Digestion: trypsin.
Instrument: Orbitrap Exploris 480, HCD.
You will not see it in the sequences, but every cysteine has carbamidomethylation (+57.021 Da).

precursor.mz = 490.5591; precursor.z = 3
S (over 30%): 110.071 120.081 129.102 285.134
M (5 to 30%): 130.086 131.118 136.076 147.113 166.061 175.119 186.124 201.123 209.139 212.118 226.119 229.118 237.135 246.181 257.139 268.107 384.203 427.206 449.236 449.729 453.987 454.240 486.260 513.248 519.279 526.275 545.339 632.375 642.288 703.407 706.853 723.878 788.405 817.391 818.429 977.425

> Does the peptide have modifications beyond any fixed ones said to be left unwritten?
None.

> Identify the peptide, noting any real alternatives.
LQNHCYQVHDR
Probability: 99%
Close rivals: none in contention

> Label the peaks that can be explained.
immonium H 110.071, immonium Y 136.076, y1 175.119, y3 427.206, y4 526.275, y6 817.391, y7 977.425

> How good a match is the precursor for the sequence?
The calculated m/z is 490.5616, so the error is -5.1 ppm.

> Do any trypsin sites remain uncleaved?
It has none.